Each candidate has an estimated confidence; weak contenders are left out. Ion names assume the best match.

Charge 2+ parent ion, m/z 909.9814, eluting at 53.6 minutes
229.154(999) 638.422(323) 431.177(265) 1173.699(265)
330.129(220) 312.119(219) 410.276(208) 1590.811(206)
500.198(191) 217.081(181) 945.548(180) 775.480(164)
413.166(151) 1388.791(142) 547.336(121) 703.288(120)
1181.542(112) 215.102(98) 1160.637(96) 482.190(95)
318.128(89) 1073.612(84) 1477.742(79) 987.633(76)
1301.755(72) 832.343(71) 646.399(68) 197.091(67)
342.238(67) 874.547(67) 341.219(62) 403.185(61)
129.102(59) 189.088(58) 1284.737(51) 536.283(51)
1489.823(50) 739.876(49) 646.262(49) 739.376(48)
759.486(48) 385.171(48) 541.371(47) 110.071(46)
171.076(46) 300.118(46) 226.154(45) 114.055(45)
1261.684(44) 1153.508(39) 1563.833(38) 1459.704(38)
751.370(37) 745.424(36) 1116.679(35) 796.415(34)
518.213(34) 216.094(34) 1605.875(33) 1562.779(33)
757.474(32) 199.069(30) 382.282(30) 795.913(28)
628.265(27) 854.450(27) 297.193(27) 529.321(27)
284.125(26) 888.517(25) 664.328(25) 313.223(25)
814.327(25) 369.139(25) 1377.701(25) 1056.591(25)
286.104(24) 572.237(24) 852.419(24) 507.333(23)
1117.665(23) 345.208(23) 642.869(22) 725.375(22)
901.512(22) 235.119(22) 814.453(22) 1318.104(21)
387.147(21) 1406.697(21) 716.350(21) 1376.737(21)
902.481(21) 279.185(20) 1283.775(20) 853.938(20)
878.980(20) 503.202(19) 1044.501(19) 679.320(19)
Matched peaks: immonium H (110.071) | b1 (114.055) | int(TS-H2O) (171.076) | int(TS) (189.088) | b2-H2O (197.091) | int(TD-H2O) (199.069) | b2 (215.102) | int(TD) (217.081) | int(PK) (226.154) | y2 (229.154) | int(HP) (235.119) | int(PKA) (297.193) | int(TDT-H2O) (300.118) | b3-H2O (312.119) | int(KAL) (313.223) | int(TDT) (318.128) | b3 (330.129) | y3 (342.238) | a4 (403.185) | int(PKAL) (410.276) | b4-H2O (413.166) | b4 (431.177) | b5-H2O (500.198) | b5 (518.213) | y5 (541.371) | b6-H2O (628.265) | y6 (638.422) | y12-NH3(2+) (642.869) | b6 (646.262) | b7 (703.288) | b14(2+) (739.376) | b14(2+)+i (739.876) | y14(2+) (745.424) | y7 (775.480) | b15(2+) (795.913) | b15(2+)+i (796.415) | b8-H2O (814.327) | y8 (874.547) | y9 (987.633) | y10 (1116.679) | y11 (1173.699) | b11 (1181.542) | y12-NH3 (1284.737) | y12 (1301.755) | y13 (1388.791) | b13 (1406.697) | b14-H2O (1459.704) | b14 (1477.742) | y14 (1489.823) | b15 (1590.811)
Proposed peptide: [+42.0106]-ATDTSQGELVHPKALPL
Conf.: 99%
PTMs: acetylation on the N-terminus; Elemental formula: C80H131N21O27; Monoisotopic mass: 1817.9523 Da; Matched intensity: 73%; Source protein: Heterochromatin protein 1-binding protein 3 (HP1BP3, Q5SSJ5); Location: 2-18; Taxon: Homo sapiens; Precursor neutral mass: 1817.948 Da; Order taken from the database: P16-L17

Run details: Sample species: Homo sapiens. The fragmentation method was HCD.